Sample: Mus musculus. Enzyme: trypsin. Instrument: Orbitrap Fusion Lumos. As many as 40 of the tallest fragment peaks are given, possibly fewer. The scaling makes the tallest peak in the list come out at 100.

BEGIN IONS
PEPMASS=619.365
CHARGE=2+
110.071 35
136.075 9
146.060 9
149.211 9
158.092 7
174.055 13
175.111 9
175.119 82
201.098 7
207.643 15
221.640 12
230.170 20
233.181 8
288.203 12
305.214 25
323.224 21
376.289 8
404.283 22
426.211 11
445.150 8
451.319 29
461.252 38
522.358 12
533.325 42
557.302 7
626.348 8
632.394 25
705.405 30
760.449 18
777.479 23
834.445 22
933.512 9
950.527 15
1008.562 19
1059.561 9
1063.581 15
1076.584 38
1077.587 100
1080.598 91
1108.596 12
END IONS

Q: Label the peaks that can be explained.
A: 158.092 y1-NH3; 175.119 y1; 288.203 y2; 305.214 whole tag; 376.289 a1; 404.283 b1; 461.252 y3-NH3; 533.325 b2; 632.394 b3; 705.405 y5; 760.449 b4; 834.445 y6; 950.527 b5

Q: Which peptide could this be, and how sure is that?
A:
  (tmtpro)-VEVQW(kyn)LR (90%)

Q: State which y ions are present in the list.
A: y1, y2, y5 and y6.

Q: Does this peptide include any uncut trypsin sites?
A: None were missed.

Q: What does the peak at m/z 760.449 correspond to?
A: mz=760.449; ion=b4; description=the first 4 residues (VEVQ), charge 1+